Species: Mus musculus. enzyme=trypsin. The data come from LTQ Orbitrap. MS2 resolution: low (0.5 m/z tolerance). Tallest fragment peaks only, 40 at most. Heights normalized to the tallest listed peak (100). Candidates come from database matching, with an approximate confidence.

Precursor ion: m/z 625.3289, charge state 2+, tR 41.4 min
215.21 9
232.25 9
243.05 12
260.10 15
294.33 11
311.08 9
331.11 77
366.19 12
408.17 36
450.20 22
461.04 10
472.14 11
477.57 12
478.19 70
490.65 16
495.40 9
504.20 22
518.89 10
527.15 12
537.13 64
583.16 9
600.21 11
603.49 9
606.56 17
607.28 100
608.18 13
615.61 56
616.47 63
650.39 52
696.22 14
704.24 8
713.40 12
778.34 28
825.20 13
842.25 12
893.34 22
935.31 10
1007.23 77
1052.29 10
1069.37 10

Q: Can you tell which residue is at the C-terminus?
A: Arginine, i.e. R.

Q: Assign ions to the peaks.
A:
y3 +NLR[Label:13C(6)]	408.17
y4 +E	537.13
y5 +I	650.39
y6 +Q	778.34
y7 +D	893.34
y8 +N	1007.23
y8++	504.20
b2 +LE	243.05
b4 +ND	472.14
b5 +Q	600.21
b7 +IE	842.25
b9 +NL	1069.37
b5-NH3	583.16
b6-NH3	696.22
b7-NH3	825.20
b9-NH3	1052.29
precursor-H2O++	616.47

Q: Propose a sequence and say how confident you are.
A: {"LENDQIENLR[Label:13C(6)]": "99%"}

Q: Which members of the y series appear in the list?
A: y3, y4, y5, y6, y7 and y8.